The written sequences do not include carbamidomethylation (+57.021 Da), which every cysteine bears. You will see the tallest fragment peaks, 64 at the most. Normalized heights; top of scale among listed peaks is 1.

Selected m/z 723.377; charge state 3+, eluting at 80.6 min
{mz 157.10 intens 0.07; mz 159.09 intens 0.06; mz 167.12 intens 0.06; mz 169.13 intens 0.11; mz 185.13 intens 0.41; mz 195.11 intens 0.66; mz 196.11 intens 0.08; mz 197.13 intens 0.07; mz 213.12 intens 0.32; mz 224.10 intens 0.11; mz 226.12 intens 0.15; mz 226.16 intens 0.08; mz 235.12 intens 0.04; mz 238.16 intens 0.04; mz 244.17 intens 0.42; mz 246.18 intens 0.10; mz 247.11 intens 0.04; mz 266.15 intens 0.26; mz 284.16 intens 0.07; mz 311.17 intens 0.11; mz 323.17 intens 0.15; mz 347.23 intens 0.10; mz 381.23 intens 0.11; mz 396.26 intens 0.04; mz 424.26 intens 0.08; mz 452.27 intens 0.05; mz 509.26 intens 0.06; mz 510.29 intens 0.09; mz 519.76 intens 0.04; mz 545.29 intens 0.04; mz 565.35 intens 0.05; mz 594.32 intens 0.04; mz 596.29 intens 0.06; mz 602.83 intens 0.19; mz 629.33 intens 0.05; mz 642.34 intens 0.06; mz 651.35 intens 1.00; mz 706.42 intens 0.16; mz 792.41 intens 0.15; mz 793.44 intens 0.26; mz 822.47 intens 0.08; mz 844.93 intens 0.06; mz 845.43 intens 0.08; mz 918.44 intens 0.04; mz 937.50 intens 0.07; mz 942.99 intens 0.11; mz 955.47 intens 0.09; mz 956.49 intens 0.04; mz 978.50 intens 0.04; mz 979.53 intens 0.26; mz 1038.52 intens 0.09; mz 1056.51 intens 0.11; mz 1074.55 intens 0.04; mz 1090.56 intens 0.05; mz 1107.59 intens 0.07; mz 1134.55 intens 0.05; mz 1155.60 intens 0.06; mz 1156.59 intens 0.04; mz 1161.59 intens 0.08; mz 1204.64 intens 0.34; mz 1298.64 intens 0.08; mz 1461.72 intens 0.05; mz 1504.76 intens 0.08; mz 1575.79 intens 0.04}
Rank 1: (+26.02)-VSAPVNLYHSHDAWLAHPK
Confidence: 0.85
Other contenders: other (prob. 0.15)
Modified residues: an acetaldehyde adduct on the N-terminus
Calculated mass: 2167.0963 Da
Matched intensity: 42%
Bonds covered: 14 of 18
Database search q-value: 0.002
Source protein: Egg-specific protein (693022, Q17219)
Observed mass: 2167.109 Da
Explained peaks: 244.17 is y2+ | 381.23 is y3+ | 452.27 is y4+ | 565.35 is y5+ | 822.47 is y7+ | 937.50 is y8+ | 1074.55 is y9+ | 1161.59 is y10+ | 1298.64 is y11+ | 1461.72 is y12+ | 844.93 is y14++ | 942.99 is y16++ | 978.50 is y17++ | 213.12 is b2+ | 284.16 is b3+ | 594.32 is b6+ | 226.16 is y2-H2O+ | 195.11 is b2-H2O+ | 266.15 is b3-H2O+ | 185.13 is a2+ | 311.17 is internal PVN | 424.26 is internal PVNL | 159.09 is W immonium | 845.43 is y14++ isotope

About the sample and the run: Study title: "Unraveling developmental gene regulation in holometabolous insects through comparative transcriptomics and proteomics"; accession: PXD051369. The sample under study is from Bombyx mori. Experimental condition: material: whole animal; time: egg, freshly laid (white); stage: egg. Enzyme: trypsin. Instrument used: Orbitrap Exploris 480. Fragmentation used: HCD.